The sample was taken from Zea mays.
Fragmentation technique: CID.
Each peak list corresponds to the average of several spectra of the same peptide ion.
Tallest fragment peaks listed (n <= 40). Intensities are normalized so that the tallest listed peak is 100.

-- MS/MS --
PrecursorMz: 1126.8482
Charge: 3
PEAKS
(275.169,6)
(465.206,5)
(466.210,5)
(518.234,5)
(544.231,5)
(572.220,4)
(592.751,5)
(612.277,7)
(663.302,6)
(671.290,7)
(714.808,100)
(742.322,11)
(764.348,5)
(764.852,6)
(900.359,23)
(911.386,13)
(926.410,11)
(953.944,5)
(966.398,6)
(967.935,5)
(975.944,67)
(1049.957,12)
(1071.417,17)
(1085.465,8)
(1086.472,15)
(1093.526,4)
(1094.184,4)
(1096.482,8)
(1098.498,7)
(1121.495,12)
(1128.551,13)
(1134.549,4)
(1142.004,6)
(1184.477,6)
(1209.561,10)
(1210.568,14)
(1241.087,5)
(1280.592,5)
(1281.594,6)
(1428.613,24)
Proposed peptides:
- FGPYFC[Carbamidomethyl]QPVIAGLGDDNVPFIC[Carbamidomethyl]TM[Oxidation]DC[Carbamidomethyl]LGAK | high, 90%
Formula: C150H224N36O45S4 | Monoisotopic mass: 3377.5229 Da | Explained intensity: 61% | Backbone bonds with an ion: 13 of 29
Peak assignments: 275.169 [y3], 663.302 [y6], 911.386 [y8], 1071.417 [y9], 1184.477 [y10], 592.751 [y10^2+], 1428.613 [y12], 714.808 [y12^2+], 764.348 [y13^2+], 1049.957 [y19^2+], 1085.465 [y20^2+], 1142.004 [y21^2+], 465.206 [b4], 612.277 [b5], 900.359 [b7], 1096.482 [b9], 1209.561 [b10], 1280.592 [b11], 518.234 [internal PFIC[Carbamidomethyl]], 764.852 [y13^2+ isotope], 1210.568 [b10 isotope], 1281.594 [b11 isotope]